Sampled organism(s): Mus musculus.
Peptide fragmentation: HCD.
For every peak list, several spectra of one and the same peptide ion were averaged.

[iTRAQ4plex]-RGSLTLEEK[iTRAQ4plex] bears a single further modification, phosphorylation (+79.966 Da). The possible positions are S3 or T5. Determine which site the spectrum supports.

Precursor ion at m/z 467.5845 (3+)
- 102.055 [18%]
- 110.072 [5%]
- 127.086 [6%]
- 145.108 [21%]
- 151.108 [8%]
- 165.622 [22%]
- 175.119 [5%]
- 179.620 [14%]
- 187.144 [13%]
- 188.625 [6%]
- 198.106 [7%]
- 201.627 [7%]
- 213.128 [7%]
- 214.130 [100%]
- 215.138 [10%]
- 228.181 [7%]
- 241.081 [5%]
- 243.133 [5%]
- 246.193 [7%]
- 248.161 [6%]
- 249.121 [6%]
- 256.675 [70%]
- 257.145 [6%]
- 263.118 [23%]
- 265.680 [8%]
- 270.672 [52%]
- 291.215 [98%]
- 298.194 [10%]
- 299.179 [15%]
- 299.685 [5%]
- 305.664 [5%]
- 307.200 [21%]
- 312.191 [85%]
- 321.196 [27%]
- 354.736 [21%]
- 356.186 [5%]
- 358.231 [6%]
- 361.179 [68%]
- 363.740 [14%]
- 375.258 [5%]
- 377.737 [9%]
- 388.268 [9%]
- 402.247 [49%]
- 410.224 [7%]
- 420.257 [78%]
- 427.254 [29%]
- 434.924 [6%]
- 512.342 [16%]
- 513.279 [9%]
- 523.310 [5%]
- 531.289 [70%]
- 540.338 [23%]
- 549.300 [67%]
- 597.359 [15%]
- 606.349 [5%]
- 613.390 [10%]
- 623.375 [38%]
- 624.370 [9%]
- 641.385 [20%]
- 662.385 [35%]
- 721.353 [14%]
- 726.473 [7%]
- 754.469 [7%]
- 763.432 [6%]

Compatible with b3++ at 263.118 and y5 at 763.432: S3. Not compatible: T5. The residue carrying it is S3: [iTRAQ4plex]-RGS[Phospho]LTLEEK[iTRAQ4plex].

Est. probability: 99%
Fragment ions: 214.130 = b3-H3PO4++, 291.215 = y1, 420.257 = y2, 531.289 = y3-H2O, 361.179 = b5-H2O++, 549.300 = y3, 270.672 = b4-H3PO4++, 402.247 = y2-H2O, 662.385 = y4, 427.254 = b3-H3PO4, 321.196 = b5-H3PO4++, 540.338 = b4-H3PO4, 263.118 = b3++, 145.108 = tag ion, 641.385 = b5-H3PO4, 102.055 = E immonium, 721.353 = b5-H2O, 179.620 = b2++, 187.144 = internal-LT-CO, 215.138 = internal-LT, 377.737 = b6-H3PO4++, 151.108 = b1++, 754.469 = b6-H3PO4, 201.627 = y2-H2O++, 763.432 = y5, 358.231 = b2, 434.924 = precursor-H3PO4+++, 243.133 = internal-LE